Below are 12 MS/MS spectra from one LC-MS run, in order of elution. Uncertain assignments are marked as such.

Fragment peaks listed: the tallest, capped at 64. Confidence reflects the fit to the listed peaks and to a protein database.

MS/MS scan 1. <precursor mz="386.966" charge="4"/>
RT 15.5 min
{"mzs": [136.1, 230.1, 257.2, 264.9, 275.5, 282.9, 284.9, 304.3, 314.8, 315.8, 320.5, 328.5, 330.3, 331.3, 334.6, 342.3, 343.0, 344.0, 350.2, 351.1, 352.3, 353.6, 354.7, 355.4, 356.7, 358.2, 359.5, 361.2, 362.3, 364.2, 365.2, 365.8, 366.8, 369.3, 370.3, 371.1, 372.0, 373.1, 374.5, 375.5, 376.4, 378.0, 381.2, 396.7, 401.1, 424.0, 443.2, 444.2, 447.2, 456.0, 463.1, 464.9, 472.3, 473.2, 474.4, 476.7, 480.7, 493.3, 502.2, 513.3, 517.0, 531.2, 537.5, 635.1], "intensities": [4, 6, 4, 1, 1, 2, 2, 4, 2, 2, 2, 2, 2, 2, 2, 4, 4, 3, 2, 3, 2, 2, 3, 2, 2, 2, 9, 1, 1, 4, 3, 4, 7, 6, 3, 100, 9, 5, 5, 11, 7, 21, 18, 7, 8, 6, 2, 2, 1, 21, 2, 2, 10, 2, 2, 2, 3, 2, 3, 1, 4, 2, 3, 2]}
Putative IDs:
  (tmt)-GNAYHLM(ox)HK(tmt), probability 0.95
Calculated monoisotopic mass: 1543.8335 Da
Neutral mass: 1543.835 Da
Interpreted peaks:
* 136.1 = imm Y
* 401.1 = b2
* 456.0 = y5++
* 472.3 = b3
* 473.2 = b3 iso1

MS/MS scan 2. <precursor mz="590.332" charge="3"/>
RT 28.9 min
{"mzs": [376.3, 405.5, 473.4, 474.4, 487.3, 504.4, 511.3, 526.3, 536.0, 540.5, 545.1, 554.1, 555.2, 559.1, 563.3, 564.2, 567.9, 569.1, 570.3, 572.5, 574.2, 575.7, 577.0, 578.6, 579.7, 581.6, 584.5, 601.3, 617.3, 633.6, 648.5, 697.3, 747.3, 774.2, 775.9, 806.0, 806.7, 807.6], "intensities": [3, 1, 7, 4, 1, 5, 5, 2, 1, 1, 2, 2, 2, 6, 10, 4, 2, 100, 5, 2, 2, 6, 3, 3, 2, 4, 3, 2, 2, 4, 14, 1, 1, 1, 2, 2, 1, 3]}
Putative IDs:
  (tmt)-RFM(ox)EQNTLQK(tmt), probability 0.90
Calculated monoisotopic mass: 1767.9707 Da
Neutral mass: 1767.974 Da
Interpreted peaks:
* 376.3 = y1
* 504.4 = y2
* 577.0 = b7++
* 617.3 = y3
* 633.6 = b8++

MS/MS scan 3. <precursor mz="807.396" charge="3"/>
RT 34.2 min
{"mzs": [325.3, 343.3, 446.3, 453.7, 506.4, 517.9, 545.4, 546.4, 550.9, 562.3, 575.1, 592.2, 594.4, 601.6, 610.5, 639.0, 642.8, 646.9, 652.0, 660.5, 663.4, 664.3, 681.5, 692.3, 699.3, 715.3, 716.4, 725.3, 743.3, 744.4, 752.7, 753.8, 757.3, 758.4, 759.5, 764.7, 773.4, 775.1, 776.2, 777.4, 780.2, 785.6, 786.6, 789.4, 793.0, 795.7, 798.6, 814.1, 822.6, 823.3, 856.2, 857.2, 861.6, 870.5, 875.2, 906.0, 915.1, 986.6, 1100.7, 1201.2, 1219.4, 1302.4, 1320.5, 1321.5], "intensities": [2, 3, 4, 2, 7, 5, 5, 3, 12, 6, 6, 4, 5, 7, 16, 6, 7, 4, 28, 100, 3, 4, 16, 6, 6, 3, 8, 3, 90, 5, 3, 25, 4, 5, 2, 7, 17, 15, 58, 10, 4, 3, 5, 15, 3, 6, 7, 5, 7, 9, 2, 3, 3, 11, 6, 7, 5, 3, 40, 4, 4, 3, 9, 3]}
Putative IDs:
  (tmt)-NHLSPQQGGATPQVPSPC(cam)C(cam)R, probability 0.99
Calculated monoisotopic mass: 2419.1688 Da
Neutral mass: 2419.166 Da
Interpreted peaks:
* 550.9 = y9++
* 594.4 = b3
* 610.5 = b10++
* 652.0 = b11-H2O++
* 660.5 = b11++
* 663.4 = b4-H2O
* 664.3 = b4-NH3
* 681.5 = b4
* 773.4 = b13++
* 776.2 = y6
* 777.4 = y6 iso1
* 823.3 = b14++
* 870.5 = y16++
* 875.2 = y7
* 915.1 = b16++
* 1100.7 = y9
* 1320.5 = b11
* 1321.5 = b11 iso1

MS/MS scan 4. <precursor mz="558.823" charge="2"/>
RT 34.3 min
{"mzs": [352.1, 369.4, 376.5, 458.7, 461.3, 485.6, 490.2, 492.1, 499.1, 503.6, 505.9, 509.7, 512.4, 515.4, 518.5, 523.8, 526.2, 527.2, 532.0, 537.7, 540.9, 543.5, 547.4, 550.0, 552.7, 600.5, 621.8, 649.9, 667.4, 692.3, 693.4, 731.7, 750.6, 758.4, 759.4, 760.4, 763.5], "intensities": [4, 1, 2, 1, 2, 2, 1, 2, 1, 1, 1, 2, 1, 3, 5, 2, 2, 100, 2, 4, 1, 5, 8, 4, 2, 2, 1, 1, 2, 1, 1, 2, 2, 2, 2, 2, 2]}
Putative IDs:
  (tmt)-M(ox)LQIPNR, probability 0.90
Calculated monoisotopic mass: 1115.6324 Da
Neutral mass: 1115.631 Da
Interpreted peaks:
* 550.0 = p-H2O++
* 600.5 = b3-H2O

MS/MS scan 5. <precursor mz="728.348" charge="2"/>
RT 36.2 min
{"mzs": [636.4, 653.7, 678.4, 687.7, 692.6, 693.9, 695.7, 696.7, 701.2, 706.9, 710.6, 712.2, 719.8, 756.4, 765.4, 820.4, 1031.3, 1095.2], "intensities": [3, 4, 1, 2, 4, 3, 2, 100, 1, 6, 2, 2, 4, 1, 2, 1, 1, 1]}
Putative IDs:
  (tmt)-GQM(ox)EEQFWR, probability 0.90
Calculated monoisotopic mass: 1454.6815 Da
Neutral mass: 1454.681 Da
Interpreted peaks:
* 636.4 = y4
* 820.4 = b5

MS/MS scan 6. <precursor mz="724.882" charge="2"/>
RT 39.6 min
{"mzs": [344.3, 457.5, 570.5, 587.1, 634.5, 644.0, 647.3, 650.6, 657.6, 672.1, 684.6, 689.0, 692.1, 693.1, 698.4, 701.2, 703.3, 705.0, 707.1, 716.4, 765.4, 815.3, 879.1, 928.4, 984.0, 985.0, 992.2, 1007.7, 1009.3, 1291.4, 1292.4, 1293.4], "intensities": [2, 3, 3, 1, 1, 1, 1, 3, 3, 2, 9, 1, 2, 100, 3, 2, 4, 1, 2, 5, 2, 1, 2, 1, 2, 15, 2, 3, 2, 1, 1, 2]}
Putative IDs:
  (tmt)-NLINPSC(cam)M(ox)VR, probability 0.90
Calculated monoisotopic mass: 1447.7478 Da
Neutral mass: 1447.749 Da
Interpreted peaks:
* 457.5 = b2
* 570.5 = b3
* 684.6 = b4

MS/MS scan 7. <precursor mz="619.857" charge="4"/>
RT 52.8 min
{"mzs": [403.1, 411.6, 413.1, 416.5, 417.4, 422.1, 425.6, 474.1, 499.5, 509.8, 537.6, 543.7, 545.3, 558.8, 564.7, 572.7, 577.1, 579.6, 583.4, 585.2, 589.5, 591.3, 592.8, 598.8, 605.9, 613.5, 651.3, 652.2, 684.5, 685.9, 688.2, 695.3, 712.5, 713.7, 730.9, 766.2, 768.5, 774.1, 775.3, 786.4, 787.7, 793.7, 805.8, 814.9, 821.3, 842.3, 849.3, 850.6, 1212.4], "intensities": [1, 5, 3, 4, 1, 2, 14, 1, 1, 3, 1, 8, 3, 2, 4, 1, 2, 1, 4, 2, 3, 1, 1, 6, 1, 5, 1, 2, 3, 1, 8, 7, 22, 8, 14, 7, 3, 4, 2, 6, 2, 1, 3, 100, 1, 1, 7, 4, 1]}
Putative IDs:
  (tmt)-GVLNVHPAASASK(tmt)PSADQIR, probability 0.99
Calculated monoisotopic mass: 2475.3964 Da
Neutral mass: 2475.399 Da
Interpreted peaks:
* 425.6 = b6++
* 543.7 = y14+++
* 613.5 = b4
* 684.5 = a5
* 712.5 = b5
* 713.7 = b5 iso1
* 766.2 = y13++
* 786.4 = y7
* 814.9 = y14++
* 849.3 = b6

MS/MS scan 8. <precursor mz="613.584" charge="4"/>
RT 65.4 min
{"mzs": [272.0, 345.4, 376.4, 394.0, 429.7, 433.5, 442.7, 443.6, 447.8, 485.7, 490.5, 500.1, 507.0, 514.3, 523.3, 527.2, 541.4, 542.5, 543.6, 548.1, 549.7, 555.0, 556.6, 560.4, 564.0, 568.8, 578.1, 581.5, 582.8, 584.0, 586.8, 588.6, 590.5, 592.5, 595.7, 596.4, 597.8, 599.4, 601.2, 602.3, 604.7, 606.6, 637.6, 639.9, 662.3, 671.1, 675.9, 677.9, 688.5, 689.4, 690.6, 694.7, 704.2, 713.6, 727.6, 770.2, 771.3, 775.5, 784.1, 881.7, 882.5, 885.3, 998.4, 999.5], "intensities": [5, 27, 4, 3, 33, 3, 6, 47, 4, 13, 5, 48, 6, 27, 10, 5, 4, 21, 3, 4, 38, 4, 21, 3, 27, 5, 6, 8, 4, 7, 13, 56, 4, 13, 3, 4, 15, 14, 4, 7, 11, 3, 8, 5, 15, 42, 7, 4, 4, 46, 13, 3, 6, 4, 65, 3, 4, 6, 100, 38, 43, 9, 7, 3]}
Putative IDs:
  (tmt)-QALM(ox)PVILQDAPSAPGHAPHR, probability 0.90
Calculated monoisotopic mass: 2450.3055 Da
Neutral mass: 2450.307 Da
Interpreted peaks:
* 345.4 = b4++
* 443.6 = b6++
* 485.7 = y14+++
* 500.1 = b7++
* 523.3 = y15+++
* 542.5 = b3
* 543.6 = b3 iso1
* 549.7 = y11++
* 588.6 = y17+++
* 597.8 = y12-H2O++
* 599.4 = y5-H2O
* 637.6 = y18+++
* 671.1 = y13++
* 689.4 = b4
* 690.6 = b4 iso1
* 713.6 = b11++
* 727.6 = y14++
* 784.1 = y15++
* 882.5 = y17++

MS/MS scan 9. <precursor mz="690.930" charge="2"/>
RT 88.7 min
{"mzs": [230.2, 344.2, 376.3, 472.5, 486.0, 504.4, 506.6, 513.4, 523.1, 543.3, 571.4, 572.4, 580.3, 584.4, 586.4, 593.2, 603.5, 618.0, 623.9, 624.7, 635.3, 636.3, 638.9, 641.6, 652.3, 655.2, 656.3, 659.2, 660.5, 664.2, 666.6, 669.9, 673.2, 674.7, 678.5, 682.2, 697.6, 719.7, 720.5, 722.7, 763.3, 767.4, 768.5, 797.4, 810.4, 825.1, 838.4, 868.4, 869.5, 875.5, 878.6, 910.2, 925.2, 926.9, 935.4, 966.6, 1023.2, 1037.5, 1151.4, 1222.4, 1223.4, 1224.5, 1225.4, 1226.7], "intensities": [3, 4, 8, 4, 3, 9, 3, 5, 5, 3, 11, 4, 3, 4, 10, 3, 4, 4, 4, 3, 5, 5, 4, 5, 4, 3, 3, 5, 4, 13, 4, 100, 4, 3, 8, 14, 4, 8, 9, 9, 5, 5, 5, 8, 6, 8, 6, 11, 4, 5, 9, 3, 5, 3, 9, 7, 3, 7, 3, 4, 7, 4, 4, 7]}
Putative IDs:
  (tmt)-NAGVILAPLQR, probability 0.90
Calculated monoisotopic mass: 1379.8452 Da
Neutral mass: 1379.845 Da
Interpreted peaks:
* 344.2 = b1
* 543.3 = a4
* 571.4 = b4
* 572.4 = b4 iso1
* 797.4 = b6
* 810.4 = y7
* 868.4 = b7
* 869.5 = b7 iso1
* 966.6 = y9
* 1037.5 = y10

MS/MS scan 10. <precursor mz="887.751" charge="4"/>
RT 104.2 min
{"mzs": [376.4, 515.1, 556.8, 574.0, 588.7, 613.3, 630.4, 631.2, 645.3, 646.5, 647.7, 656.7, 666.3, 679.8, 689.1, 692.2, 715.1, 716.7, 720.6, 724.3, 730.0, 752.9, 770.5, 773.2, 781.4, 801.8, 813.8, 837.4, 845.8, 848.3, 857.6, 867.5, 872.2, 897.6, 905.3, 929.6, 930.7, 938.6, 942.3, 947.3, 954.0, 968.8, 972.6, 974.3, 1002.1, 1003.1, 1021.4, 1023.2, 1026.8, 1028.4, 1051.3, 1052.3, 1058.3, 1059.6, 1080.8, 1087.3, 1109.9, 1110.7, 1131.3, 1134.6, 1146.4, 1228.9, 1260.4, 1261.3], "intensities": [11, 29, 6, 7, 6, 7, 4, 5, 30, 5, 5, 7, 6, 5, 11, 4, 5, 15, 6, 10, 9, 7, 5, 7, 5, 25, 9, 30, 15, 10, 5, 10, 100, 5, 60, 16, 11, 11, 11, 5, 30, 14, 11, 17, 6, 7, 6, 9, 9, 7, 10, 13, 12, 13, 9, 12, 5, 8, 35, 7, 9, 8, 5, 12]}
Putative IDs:
  (tmt)-TK(tmt)PQDM(ox)ISAGGESVAGITAISGK(tmt)PGDK(tmt), probability 0.99
Calculated monoisotopic mass: 3546.9739 Da
Neutral mass: 3546.975 Da
Interpreted peaks:
* 376.4 = y1
* 515.1 = b5++
* 574.0 = y7++
* 630.4 = y8++
* 645.3 = y4
* 646.5 = y4 iso1
* 716.7 = y10++
* 724.3 = b9++
* 773.2 = y11++
* 837.4 = y13++
* 845.8 = b12++
* 929.6 = b14-H2O++
* 938.6 = b14++
* 968.8 = b23+++
* 974.3 = b15++
* 1023.2 = y17++
* 1059.6 = y6
* 1087.3 = y19++
* 1109.9 = b18++

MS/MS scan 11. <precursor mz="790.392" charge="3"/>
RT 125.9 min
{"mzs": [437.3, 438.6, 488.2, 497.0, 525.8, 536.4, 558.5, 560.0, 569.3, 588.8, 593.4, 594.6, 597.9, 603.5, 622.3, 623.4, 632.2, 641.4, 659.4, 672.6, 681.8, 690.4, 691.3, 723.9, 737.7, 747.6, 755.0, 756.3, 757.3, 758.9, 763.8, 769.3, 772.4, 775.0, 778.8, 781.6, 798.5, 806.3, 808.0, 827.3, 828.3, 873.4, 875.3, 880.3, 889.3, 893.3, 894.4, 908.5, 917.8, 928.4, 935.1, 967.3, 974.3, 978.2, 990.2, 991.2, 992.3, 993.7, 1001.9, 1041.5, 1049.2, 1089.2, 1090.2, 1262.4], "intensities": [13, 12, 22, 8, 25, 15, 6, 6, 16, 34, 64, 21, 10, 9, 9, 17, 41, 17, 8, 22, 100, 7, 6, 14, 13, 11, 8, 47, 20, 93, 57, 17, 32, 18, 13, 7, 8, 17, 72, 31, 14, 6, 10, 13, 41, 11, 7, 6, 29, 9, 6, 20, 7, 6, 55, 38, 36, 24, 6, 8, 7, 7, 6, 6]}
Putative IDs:
  (tmt)-ISGATFSVGSGSVYAYGVM(ox)DR, probability 0.99
Calculated monoisotopic mass: 2368.1572 Da
Neutral mass: 2368.154 Da
Interpreted peaks:
* 437.3 = y3
* 536.4 = y4 or y9-H2O++
* 558.5 = b4
* 560.0 = b10-H2O++
* 569.3 = b10++
* 588.8 = y10++
* 593.4 = y5
* 659.4 = b5
* 690.4 = b13++
* 756.3 = y6
* 757.3 = y6 iso1
* 798.5 = b15-H2O++
* 806.3 = b6
* 827.3 = y7
* 828.3 = y7 iso1
* 875.3 = b7-H2O
* 889.3 = b16++
* 893.3 = b7
* 894.4 = b7 iso1
* 908.5 = b17-H2O++
* 917.8 = b17++
* 967.3 = b18++
* 990.2 = y8
* 991.2 = y8 iso1

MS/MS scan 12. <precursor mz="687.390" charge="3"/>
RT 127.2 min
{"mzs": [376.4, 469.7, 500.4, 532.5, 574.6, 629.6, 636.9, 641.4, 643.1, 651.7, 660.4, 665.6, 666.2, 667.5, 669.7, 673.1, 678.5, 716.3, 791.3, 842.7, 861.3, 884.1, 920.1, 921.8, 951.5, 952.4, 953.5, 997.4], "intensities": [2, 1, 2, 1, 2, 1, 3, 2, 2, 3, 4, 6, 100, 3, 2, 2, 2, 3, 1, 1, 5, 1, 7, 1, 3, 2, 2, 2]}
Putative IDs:
  (tmt)-TNLAM(ox)MRPALPGWK(tmt), probability 0.60
  (tmt)-TNLAMM(ox)RPALPGWK(tmt), probability 0.25
The peaks do not settle the modification site.
Neutral mass: 2059.148 Da
Interpreted peaks, taking the likeliest candidate:
* 673.1 = b10++

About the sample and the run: Species: Homo sapiens. Protein digestion was performed with trypsin. Note that the data were acquired on Orbitrap Fusion with CID fragmentation. The fragment scans are low resolution (about ±0.5 m/z).